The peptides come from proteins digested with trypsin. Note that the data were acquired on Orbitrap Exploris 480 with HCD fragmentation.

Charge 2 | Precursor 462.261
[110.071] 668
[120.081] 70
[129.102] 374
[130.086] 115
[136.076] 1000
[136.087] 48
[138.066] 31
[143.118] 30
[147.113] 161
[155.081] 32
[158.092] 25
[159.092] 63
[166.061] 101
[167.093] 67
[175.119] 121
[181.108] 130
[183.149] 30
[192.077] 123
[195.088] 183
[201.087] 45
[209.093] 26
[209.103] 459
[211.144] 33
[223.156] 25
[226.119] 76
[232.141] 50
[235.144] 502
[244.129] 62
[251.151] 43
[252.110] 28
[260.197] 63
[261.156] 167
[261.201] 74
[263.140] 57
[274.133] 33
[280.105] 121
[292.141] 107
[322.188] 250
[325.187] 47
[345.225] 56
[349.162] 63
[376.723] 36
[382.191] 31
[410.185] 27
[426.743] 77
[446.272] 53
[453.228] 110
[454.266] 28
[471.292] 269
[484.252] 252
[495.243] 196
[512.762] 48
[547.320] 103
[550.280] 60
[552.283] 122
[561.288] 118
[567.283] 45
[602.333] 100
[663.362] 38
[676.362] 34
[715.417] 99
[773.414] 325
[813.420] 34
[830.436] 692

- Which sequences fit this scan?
    AHLMPINK (99%)

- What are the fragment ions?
  * 110.071 = immonium H
* 209.103 = b2
* 129.102 = y1-H2O
* 471.292 = y4
* 322.188 = b3
* 261.156 = y2
* 147.113 = y1
* 181.108 = a2
* 130.086 = y1-NH3
* 453.228 = b4
* 602.333 = y5
* 715.417 = y6
* 426.743 = y7^2
* 244.129 = y2-NH3
* 550.280 = b5
* 325.187 = int. PIN
* 663.362 = b6
* 382.191 = int. HLM
* 454.266 = y4-NH3
Likely also present: VYPGHGPETTIGR, 3+, precursor 461.91. Ions: y1 175.119, y2 232.141, b2 263.140, y3 345.225, y4 446.272, y5 547.320, y6 676.362, y7 773.414, y8 830.436